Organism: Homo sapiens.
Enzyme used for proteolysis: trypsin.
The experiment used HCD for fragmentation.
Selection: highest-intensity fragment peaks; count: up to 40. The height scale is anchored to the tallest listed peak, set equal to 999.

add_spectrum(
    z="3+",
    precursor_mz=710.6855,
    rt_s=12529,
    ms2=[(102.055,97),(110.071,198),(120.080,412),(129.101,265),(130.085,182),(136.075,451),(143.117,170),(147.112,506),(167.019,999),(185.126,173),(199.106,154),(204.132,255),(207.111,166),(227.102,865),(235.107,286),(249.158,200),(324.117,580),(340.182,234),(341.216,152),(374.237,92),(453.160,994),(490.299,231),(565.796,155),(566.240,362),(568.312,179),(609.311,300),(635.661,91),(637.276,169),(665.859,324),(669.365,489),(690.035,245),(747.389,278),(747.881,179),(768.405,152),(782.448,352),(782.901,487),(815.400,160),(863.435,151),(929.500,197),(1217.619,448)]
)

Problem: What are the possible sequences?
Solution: (pyro)-QDPELAYISSNFITGHGIGK (0.99)

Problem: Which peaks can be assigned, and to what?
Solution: b4 (453.16); internal-PE (227.10); b3 (324.12); y1 (147.11); y7 (669.37); y15^2+ (782.90); imm(Y) (136.08); y12 (1217.62); imm(F) (120.08); b5 (566.24); y8 (782.45); y13^2+ (665.86); y12^2+ (609.31); internal-AY (235.11); y14^2+ (747.39); y1-H2O (129.10); y2 (204.13); internal-PEL (340.18); imm(H) (110.07); y9 (929.50); y1-NH3 (130.09); y6 (568.31); internal-LA (185.13); b6 (637.28); internal-AY-CO (207.11); y11^2+ (565.80); internal-PE-CO (199.11); imm(E) (102.06); y4 (374.24)

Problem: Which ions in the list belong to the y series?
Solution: y1, y2, y4, y6, y7, y8, y9, y11, y12, y13, y14 and y15.

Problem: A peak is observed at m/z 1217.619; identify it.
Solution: The ion y12 accounts for m/z 1217.619: the last 12 residues (SSNFITGHGIGK), charge 1+.